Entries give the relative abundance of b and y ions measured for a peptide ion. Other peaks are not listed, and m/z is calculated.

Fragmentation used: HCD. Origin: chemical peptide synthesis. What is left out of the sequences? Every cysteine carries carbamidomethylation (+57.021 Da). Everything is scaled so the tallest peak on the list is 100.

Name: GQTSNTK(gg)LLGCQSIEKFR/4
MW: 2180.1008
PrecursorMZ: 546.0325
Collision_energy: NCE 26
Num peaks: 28
175.119 2 y1
186.087 21 b2
287.135 5 b3
322.187 2 y2
390.224 2 y6(2+)
413.217 6 y10(3+)
416.201 3 b7(2+)
450.911 1 y11(3+)
472.743 2 b8(2+)
531.624 6 y12(3+)
534.269 10 y8(2+)
562.779 100 y9(2+)
565.307 3 y13(3+)
579.325 5 y4
589.258 3 b6
603.321 7 y14(3+)
619.322 79 y10(2+)
632.332 15 y15(3+)
666.014 59 y16(3+)
675.864 58 y11(2+)
779.441 6 y6
796.932 5 y12(2+)
831.396 6 b7
847.456 6 y13(2+)
904.478 7 y14(2+)
907.500 5 y7
944.480 6 b8
1124.552 2 y9

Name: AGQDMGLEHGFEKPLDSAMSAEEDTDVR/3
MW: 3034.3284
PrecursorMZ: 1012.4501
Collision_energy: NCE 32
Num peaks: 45
129.066 4 b2
175.119 20 y1
257.124 9 b3
274.187 100 y2
372.151 15 b4
389.214 4 y3
490.262 21 y4
503.192 5 b5
605.289 10 y5
673.297 3 b7
700.817 3 b13(2+)
734.332 13 y6
749.343 5 b14(2+)
802.340 5 b8
805.885 5 b15(2+)
818.362 14 y15(2+)
863.374 29 y7
882.409 8 y16(2+)
906.915 7 b17(2+)
934.411 29 y8
939.399 13 b9
942.433 8 b18(2+)
946.931 3 y17(2+)
996.420 9 b10
1007.953 4 b19(2+)
1020.465 3 y18(2+)
1021.443 57 y9
1048.976 10 y19(2+)
1086.988 5 b21(2+)
1117.505 17 y20(2+)
1143.489 9 b11
1152.484 36 y10
1182.026 5 y21(2+)
1216.031 4 b23(2+)
1223.521 17 y11
1238.568 4 y22(2+)
1267.079 12 y23(2+)
1272.531 19 b12
1273.544 15 b24(2+)
1310.553 27 y12
1332.599 4 y24(2+)
1390.113 3 y25(2+)
1400.626 16 b13
1425.580 18 y13
1635.717 23 y15

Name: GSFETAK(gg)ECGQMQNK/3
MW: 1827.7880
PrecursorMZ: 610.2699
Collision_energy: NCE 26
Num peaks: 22
145.061 9 b2
147.113 10 y1
261.156 14 y2
292.129 6 b3
353.171 2 y6(2+)
389.214 10 y3
421.172 10 b4
433.186 10 y7(2+)
497.708 5 y8(2+)
520.255 21 y4
522.219 3 b5
593.257 8 b6
618.777 35 y9(2+)
648.313 7 y5
654.295 41 y10(2+)
704.819 100 y11(2+)
705.335 76 y6
769.340 57 y12(2+)
835.394 5 b7
842.875 37 y13(2+)
865.365 28 y7
994.408 26 y8

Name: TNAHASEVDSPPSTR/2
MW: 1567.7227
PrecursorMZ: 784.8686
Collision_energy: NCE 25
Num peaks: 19
175.119 8 y1
424.194 56 b4
460.251 9 y4
495.231 70 b5
557.304 47 y5
582.263 21 b6
641.805 82 y12(2+)
644.336 100 y6
677.323 53 y13(2+)
711.306 32 b7
734.345 11 y14(2+)
759.363 35 y7
810.374 20 b8
858.432 29 y8
925.401 74 b9
987.474 19 y9
1012.433 35 b10
1074.506 100 y10
1145.543 75 y11

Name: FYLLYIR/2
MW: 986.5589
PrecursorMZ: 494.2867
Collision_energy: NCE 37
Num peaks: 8
175.119 28 y1
288.203 7 y2
311.139 22 b2
424.223 2 b3
451.266 26 y3
564.350 50 y4
677.434 100 y5
840.498 24 y6

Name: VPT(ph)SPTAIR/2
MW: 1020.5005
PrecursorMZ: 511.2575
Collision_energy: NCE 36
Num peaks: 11
175.119 27 y1
197.128 18 b2
279.174 42 y5(2+)
288.203 6 y2
322.690 3 y6(2+)
359.240 11 y3
378.142 8 b3
460.288 21 y4
461.723 51 y8(2+)
557.341 100 y5
644.373 95 y6

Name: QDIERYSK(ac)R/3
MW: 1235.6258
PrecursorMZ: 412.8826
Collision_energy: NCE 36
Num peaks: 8
175.119 45 y1
345.224 18 y2
376.214 52 y5(2+)
432.257 46 y3
440.735 100 y6(2+)
497.277 62 y7(2+)
554.791 30 y8(2+)
595.320 57 y4

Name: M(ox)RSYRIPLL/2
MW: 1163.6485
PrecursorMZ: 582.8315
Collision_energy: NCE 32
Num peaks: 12
132.102 15 y1
245.186 14 y2
304.144 9 b2
342.239 84 y3
355.674 62 b5(2+)
412.216 29 b6(2+)
455.323 16 y4
509.314 29 y8(2+)
517.284 31 b8(2+)
611.424 11 y5
774.487 26 y6
861.519 100 y7

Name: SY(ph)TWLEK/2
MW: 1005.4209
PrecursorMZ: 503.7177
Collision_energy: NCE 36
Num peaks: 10
147.113 100 y1
276.155 38 y2
288.163 3 y4(2+)
331.069 71 b2
389.239 40 y3
432.117 46 b3
575.319 13 y4
618.196 2 b4
676.366 30 y5
919.396 10 y6